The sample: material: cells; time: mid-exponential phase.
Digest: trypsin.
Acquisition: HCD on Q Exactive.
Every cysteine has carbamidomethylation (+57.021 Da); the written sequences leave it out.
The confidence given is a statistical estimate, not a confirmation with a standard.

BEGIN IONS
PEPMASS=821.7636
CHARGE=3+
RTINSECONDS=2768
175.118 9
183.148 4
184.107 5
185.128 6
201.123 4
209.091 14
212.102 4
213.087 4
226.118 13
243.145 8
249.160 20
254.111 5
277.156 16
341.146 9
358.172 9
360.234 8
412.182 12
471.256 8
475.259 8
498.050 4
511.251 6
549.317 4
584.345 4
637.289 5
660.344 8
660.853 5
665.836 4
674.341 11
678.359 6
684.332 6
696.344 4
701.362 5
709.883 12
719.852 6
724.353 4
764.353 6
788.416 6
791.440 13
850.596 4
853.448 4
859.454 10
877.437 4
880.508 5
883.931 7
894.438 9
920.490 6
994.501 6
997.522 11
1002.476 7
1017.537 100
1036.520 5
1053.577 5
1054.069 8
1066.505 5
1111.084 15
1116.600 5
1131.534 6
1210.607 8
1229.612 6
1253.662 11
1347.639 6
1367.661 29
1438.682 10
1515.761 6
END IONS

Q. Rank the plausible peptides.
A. NKDIIINHFDHVPELEFNLR [99%]

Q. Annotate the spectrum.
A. 175.118 y(1); 226.118 b(2)-17; 243.145 b(2); 341.146 b(3)-17; 358.172 b(3); 471.256 b(4); 549.317 y(4); 584.345 b(5); 660.344 y(5)-18; 665.836 b(11)-17(2+); 674.341 b(11)(2+); 678.359 y(5); 791.440 y(6); 883.931 y(14)(2+); 920.490 y(7); 1017.537 y(8); 1053.577 y(17)(2+); 1111.084 y(18)(2+); 1116.600 y(9); 1210.607 b(10); 1253.662 y(10); 1515.761 y(12)